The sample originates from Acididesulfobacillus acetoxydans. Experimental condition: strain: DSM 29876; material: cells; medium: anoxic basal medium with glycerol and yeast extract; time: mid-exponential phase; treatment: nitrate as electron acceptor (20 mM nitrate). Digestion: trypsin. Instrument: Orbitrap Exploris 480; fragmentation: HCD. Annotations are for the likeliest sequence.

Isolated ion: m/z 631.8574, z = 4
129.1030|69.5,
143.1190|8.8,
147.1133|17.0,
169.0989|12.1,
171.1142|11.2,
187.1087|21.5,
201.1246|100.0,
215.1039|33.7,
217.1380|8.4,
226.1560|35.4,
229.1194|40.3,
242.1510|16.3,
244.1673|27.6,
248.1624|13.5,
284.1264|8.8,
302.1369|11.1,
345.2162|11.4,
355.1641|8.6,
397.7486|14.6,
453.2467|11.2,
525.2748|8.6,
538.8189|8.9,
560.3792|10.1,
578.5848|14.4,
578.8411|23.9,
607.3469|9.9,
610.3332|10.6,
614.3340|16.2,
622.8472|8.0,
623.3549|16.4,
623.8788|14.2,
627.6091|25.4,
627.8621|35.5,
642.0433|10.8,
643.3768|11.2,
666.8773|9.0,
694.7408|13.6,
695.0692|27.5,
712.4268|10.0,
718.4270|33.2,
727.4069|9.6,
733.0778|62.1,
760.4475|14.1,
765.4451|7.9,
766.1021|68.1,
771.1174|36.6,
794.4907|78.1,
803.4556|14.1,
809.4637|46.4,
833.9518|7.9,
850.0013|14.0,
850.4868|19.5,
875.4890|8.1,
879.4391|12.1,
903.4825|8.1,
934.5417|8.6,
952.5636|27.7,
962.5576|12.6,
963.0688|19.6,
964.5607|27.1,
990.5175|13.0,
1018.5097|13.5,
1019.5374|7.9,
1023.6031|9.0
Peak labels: 129.1030 y1-H2O, 147.1133 y1, 201.1246 a2, 229.1194 b2, 284.1264 internal VDS-H2O, 302.1369 internal VDS, 453.2467 b9-H2O²⁺, 607.3469 y11-H2O²⁺, 642.0433 y17³⁺, 694.7408 y19³⁺, 695.0692 y19³⁺ iso1, 733.0778 y20³⁺, 766.1021 y21³⁺, 850.0013 y15²⁺, 903.4825 y8, 962.5576 y17²⁺, 990.5175 y9, 1019.5374 b10-NH3
Top candidate: DLVDSAPKPIKEKISKEDAEALK
Confidence: 90%
Alternatives: nothing close
PTMs: none
Formula: C111H190N28O38
Monoisotopic mass: 2523.3796 Da
Precursor mass error: +8.3 ppm
Intensity explained: 38%
Residues whose order the peaks leave open: D1-L2, S5-A6, P7-K8, P9-I14, K16-L22